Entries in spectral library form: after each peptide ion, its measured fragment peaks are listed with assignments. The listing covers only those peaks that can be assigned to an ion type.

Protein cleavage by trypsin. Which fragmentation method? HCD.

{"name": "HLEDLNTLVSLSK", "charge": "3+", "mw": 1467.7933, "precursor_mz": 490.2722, "peak_mz": [147.113,173.128,185.165,187.108,187.144,201.124,213.159,215.139,216.134,223.156,234.145,251.150,282.182,288.155,300.191,347.229,358.162,362.182,380.194,387.225,403.196,412.201,416.251,434.261,477.209,495.220,515.317,533.330,580.309,590.296,608.304,646.415,705.327,722.346,747.459,805.384,823.393,843.497,918.467], "intensity": [17,11,4,5,9,11,5,7,13,24,57,46,10,5,6,20,5,14,10,3,10,6,7,68,7,100,8,95,15,5,50,28,4,37,14,19,15,5,4], "assignment": ["y(1)+","internal-SL-CO","internal-LV-CO","internal-VS","internal-TL-CO","internal-SL","internal-LV","internal-TL","y(2)-H2O+","a(2)+","y(2)+","b(2)+","internal-LVS-H2O","internal-SLS","internal-LVS","y(3)+","internal-LED","b(3)-H2O+","b(3)+","internal-VSLS","b(7)-H2O++","b(7)++","y(4)-H2O+","y(4)+","b(4)-H2O+","b(4)+","y(5)-H2O+","y(5)+","a(5)+","b(5)-H2O+","b(5)+","y(6)+","b(6)-NH3+","b(6)+","y(7)+","b(7)-H2O+","b(7)+","y(8)-H2O+","b(8)-H2O+"]}
ID confidence: 99%

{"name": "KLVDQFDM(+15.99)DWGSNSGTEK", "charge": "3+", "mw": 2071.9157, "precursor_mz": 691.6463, "peak_mz": [147.112,159.092,244.092,258.144,263.069,276.157,302.112,323.245,341.255,377.203,410.140,434.226,456.282,503.246,521.254,525.165,584.340,635.306,722.324,731.410,761.345,779.351,846.435,965.435,1044.494,1080.448,1108.497], "intensity": [9,56,10,6,11,4,3,3,12,6,3,6,10,4,16,10,5,9,18,5,12,100,16,12,11,6,23], "assignment": ["y(1)+","imm(W)","internal-DQ","y(2)-H2O+","internal-DM(+15.99)","y(2)+","internal-DW","b(3)-H2O+","b(3)+","y(3)+","internal-FDM(+15.99)","y(4)+","b(4)+","y(5)-H2O+","y(5)+","internal-FDM(+15.99)D","b(5)+","y(6)+","y(7)+","b(6)+","y(8)-H2O+","y(8)+","b(7)+","y(9)+","b(9)-CH4SO+","y(10)+","b(9)+"]}
ID confidence: 99%